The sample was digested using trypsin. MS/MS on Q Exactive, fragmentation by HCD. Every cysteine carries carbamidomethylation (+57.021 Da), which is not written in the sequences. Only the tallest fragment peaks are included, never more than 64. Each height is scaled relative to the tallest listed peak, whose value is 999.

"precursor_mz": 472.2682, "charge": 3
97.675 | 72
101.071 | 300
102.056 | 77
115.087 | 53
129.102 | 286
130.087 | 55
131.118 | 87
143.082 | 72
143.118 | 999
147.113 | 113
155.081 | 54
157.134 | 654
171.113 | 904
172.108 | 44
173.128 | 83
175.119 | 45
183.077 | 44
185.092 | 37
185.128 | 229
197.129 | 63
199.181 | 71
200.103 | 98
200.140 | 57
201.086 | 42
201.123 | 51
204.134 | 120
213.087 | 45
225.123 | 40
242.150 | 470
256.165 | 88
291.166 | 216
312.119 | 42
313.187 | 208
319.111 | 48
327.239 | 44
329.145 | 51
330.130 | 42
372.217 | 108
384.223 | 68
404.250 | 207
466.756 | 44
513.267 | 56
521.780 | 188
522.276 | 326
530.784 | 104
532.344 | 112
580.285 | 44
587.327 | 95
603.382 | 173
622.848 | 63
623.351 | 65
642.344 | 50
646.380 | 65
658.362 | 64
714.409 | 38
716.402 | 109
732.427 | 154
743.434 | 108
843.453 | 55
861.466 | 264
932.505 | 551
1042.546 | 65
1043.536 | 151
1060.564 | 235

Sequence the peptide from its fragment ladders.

Precursor (3+) at m/z 472.2682: neutral mass 1413.783 Da.

Reading from the C-terminal end, the y series starts at water plus a proton (19.018):
y1 147.113: +128.095 = K
y2 204.134: +57.021 = G
y3 291.166: +87.032 = S
y4 404.250: +113.084 = L/I
y5 532.344: +128.094 = K
y6 603.382: +71.038 = A
y7 732.427: +129.045 = E
y8 861.466: +129.039 = E
y9 932.505: +71.039 = A
y10 1060.564: +128.059 = Q
The whole peptide (MH+) lies 354.23 above the last y ion, matching a gap of unknown composition

b series, read from the N-terminus, beginning at a proton (1.007):
b2 171.113: +170.106 = a gap consistent with A + V, or G + L/I
b3 242.150: +71.037 = A

Joining the ladders at b 242.150 and y 1060.564: 113.08 = L/I

These singly charged ions give only part of the sequence: <170.106>ALQAEEAKLSGK. Any L could be I.

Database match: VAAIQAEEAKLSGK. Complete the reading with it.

170.106 Da is VA, whose residues add up to 170.106.
Calculated mass 1413.783 Da; observed 1413.783 Da.

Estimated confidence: firm, 99%
Explained peaks: Imm-Q = 101.071, Imm-E = 102.056, internal AA-28 = 115.087, y1-18 = 129.102, y1-17 = 130.087, internal AA = 143.082, a2 = 143.118, y1 = 147.113, internal AI-28 = 157.134, b2 = 171.113, internal QA-28 = 172.108, internal LS-28 = 173.128, internal AE-18 = 183.077, internal AI = 185.128, internal QA = 200.103, internal AK = 200.140, internal AE = 201.086, internal LS = 201.123, y2 = 204.134, b3 = 242.150, internal AAI = 256.165, y3 = 291.166, internal AEE-18 = 312.119, internal AIQ = 313.187, internal QAE = 329.145, internal AEE = 330.130, internal AAIQ = 384.223, y4 = 404.250, y9^2+ = 466.756, y10-18^2+ = 521.780, y10-17^2+ = 522.276, y10^2+ = 530.784, y5 = 532.344, y11^2+ = 587.327, y6 = 603.382, y12^2+ = 622.848, y12^2+ 13C = 623.351, y13^2+ = 658.362, y7-18 = 714.409, y7 = 732.427, y8-18 = 843.453, y8 = 861.466, y9 = 932.505, y10-18 = 1042.546, y10-17 = 1043.536, y10 = 1060.564